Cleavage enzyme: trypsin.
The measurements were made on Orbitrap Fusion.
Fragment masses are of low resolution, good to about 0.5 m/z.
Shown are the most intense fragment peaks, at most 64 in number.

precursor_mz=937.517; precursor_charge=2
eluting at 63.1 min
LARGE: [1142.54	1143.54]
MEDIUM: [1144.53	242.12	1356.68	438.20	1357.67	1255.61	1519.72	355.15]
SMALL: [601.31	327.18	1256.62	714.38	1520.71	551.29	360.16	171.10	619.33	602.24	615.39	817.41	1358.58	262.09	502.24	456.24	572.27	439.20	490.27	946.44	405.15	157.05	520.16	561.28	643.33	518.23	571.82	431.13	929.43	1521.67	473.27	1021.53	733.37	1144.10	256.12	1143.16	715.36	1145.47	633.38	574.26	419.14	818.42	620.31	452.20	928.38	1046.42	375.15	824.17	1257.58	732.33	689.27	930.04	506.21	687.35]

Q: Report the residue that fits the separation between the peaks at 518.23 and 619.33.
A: The gap equals 101.10 and corresponds to threonine (T), which has a residue mass of 101.05.

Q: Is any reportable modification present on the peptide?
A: Nope.

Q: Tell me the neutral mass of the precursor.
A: In daltons, 1873.019, from (m/z − 1.00728) × 2.

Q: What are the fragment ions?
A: y1-H2O at 157.05, b2 at 171.10, b3 at 242.12, y2 at 262.09, a4 at 327.18, b4 at 355.15, y3 at 375.15, a5 at 490.27, b5 at 518.23, y4 at 561.28, y9 2+ at 571.82, b6-H2O at 601.31, b6 at 619.33, b6 isotope at 620.31, y5 at 689.27, b7-H2O at 714.38, b7 at 732.33, y6 at 817.41, y6 isotope at 818.42, y7-NH3 at 929.43, y7 at 946.44, y9 at 1142.54, y10 at 1255.61, y10 isotope at 1256.62, y11 at 1356.68, y11 isotope at 1357.67, y12 at 1519.72, y12 isotope at 1520.71

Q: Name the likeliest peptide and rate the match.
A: VAAIYTLPVEQQWISR [high]

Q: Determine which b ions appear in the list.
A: b2, b3, b4, b5, b6 and b7.

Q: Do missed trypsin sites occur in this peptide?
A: No, none.

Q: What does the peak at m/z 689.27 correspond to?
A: The peak at m/z 689.27 belongs to y5, i.e. the last 5 residues (QWISR), charge 1+.

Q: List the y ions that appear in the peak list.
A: y2, y3, y4, y5, y6, y7, y9, y10, y11 and y12.